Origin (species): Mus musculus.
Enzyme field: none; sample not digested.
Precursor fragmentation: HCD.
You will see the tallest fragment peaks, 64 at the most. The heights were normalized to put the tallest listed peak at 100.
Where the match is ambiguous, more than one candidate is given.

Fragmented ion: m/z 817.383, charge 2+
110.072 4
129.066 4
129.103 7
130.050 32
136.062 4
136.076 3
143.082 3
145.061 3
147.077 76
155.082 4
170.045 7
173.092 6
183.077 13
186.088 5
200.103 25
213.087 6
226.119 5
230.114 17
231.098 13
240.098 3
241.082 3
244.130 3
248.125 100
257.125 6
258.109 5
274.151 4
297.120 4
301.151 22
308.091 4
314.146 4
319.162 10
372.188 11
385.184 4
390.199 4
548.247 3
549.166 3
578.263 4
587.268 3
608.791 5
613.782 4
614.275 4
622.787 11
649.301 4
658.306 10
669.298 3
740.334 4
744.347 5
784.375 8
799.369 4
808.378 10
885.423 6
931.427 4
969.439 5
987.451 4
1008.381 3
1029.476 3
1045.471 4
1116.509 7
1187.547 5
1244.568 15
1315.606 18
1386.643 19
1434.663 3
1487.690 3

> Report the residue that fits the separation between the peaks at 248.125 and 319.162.
The difference is 71.037, which corresponds to alanine (A), residue mass 71.037.

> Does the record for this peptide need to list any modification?
Nope.

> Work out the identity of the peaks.
immonium H (110.072), y1-H2O (129.066), y1-NH3 (130.050), immonium Y (136.076), int AA (143.082), int GS (145.061), y1 (147.077), int AT-H2O (155.082), int AT (173.092), b2-NH3 (183.077), int QG (186.088), b2 (200.103), int AAT-H2O (226.119), y2-H2O (230.114), y2-NH3 (231.098), b3-NH3 (240.098), int AAT (244.130), y2 (248.125), b3 (257.125), y3-H2O (301.151), int QGQ (314.146), y3 (319.162), y4-H2O (372.188), b4 (385.184), y4 (390.199), b5 (548.247), b12-H2O++ (578.263), b12++ (587.268), b13-H2O++ (613.782), b13-NH3++ (614.275), b13++ (622.787), b14-H2O++ (649.301), b14++ (658.306), b16++ (744.347), b7 (784.375), parent-H2O++ (808.378), b8 (885.423), y11-H2O (969.439), y11 (987.451), b10 (1029.476), b11 (1116.509), b13 (1244.568), b14 (1315.606), b15 (1386.643), y15 (1434.663), b16 (1487.690)

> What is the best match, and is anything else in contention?
AQGQYVHTGSSGAAATQ - almost certain, 99%

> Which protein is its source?
Fructose-bisphosphate aldolase B (Aldob, Q91Y97), residues 339 to 355.